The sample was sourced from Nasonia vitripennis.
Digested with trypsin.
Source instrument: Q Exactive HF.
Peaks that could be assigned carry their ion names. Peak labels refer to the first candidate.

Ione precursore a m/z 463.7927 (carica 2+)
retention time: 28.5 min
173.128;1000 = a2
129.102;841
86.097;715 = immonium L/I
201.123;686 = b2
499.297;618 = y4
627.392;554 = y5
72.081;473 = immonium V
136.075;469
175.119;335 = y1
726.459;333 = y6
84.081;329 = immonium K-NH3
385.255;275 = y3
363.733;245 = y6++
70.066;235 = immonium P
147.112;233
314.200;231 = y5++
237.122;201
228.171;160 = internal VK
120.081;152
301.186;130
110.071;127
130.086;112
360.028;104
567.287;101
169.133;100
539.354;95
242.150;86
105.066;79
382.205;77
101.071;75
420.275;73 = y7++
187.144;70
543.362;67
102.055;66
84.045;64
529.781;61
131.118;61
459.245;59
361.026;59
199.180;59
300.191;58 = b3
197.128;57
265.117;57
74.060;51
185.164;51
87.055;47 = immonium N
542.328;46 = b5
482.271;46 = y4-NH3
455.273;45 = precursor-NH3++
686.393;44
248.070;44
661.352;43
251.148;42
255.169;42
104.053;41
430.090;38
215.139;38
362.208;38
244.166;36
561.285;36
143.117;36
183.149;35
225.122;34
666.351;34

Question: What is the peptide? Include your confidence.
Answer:
1. SLVKNPLR, very strong, 99%

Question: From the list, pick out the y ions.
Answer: y1, y3, y4, y5, y6 and y7.

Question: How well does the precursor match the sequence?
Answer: Theoretical m/z 463.7927; mass error -0.1 ppm.

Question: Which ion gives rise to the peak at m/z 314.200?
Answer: m/z 314.200: y5++, the last 5 residues (KNPLR), charge 2+.